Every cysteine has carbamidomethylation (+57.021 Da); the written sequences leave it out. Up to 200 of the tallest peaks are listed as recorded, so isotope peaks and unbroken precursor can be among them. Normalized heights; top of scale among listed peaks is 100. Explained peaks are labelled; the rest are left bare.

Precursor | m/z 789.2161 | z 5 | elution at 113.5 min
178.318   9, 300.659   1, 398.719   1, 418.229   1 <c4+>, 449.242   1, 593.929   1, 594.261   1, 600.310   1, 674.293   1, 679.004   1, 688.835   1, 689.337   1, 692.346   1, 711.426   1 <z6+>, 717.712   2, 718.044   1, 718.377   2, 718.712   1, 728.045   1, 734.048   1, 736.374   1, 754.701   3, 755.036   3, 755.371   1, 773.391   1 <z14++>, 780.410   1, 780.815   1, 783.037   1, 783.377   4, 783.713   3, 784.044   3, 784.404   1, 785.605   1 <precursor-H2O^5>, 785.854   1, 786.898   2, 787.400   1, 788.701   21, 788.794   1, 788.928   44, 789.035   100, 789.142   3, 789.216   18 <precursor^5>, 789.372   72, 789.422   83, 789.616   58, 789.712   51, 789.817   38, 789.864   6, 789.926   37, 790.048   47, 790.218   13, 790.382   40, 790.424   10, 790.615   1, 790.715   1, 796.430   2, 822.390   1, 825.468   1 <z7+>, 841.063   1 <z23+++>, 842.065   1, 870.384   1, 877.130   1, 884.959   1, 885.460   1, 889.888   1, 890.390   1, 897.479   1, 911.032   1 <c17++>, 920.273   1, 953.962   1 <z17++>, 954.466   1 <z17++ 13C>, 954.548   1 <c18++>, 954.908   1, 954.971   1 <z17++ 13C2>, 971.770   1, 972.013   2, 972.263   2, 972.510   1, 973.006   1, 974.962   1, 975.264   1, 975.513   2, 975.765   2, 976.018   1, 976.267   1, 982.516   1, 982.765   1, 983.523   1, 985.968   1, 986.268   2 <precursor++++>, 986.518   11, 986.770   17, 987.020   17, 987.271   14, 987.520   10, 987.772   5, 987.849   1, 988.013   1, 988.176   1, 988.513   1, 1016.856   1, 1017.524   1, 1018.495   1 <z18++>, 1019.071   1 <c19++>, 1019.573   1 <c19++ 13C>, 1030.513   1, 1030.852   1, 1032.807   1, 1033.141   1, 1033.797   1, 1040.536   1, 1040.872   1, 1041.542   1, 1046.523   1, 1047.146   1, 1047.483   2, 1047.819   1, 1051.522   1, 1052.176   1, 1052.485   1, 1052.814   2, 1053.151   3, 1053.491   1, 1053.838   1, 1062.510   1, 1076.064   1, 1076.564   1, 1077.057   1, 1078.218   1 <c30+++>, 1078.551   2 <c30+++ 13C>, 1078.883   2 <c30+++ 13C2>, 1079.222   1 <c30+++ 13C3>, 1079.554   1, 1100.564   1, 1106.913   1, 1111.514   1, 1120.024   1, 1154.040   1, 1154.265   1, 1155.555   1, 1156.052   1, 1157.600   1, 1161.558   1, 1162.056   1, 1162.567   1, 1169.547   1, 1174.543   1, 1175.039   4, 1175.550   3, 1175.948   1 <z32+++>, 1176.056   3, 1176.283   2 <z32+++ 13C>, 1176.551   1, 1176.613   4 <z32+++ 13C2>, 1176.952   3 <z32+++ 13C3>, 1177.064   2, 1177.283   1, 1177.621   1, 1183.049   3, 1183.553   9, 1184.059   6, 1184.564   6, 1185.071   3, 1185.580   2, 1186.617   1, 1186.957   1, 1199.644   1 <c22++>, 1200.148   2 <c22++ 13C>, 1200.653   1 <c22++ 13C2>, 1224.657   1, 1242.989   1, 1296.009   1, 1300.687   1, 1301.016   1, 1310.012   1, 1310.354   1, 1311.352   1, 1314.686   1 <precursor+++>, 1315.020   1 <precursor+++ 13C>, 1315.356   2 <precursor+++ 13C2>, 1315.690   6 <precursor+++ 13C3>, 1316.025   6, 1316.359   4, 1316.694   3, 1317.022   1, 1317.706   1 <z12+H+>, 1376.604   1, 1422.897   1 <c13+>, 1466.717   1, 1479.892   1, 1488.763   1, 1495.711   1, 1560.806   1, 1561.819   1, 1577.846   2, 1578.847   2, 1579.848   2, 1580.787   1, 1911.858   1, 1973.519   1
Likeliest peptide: TTTPKPLVLIILDGFGHSESHHDNAVYSANKPVLDR, fairly high
Modified residues: none
Formula: C176H277N49O54
Error: +0.1 ppm
Matched intensity: 6%
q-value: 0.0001
Precursor neutral mass: 3941.044 Da
Stretches of unproven order: T1-P4, K5-D13, G14-H17, S20-H22, D23-A29, K31-R36

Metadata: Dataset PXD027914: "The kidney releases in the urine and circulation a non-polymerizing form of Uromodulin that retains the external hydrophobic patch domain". Sample conditions: organism: Homo sapiens; method: Orbitrap Fusion Lumos, trypsin digest, EThcD. Digestion protease: trypsin. Fragmentation mode: EThcD.